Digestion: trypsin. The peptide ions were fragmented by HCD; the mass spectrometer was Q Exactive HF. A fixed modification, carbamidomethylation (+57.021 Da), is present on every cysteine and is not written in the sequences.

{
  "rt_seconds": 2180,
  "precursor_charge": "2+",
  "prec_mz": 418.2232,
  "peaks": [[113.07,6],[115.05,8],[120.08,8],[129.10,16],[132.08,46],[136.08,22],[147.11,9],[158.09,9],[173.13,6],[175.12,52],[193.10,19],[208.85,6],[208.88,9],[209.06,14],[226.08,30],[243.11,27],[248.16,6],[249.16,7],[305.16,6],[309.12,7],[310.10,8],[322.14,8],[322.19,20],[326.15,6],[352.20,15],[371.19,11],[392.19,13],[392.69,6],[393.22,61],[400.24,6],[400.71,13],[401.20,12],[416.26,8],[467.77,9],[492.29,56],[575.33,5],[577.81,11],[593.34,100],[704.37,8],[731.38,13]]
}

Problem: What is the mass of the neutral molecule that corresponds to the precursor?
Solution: Subtract 1.00728 from the m/z and multiply the result by 2: 834.432 Da.

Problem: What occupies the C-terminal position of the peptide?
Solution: Residue: arginine (R).

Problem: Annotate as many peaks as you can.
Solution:
175.12: y1
322.19: y2
393.22: y3
492.29: y4
593.34: y5
243.11: b2
158.09: y1-NH3
305.16: y2-NH3
575.33: y5-H2O
704.37: y6-NH3
352.20: y6-H2O^2
226.08: b2-NH3
326.15: b3-H2O
120.08: immonium F

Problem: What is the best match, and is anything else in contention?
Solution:
  NQTVAFR (99%)

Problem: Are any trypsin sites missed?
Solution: Zero missed sites.

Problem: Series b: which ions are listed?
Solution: b2.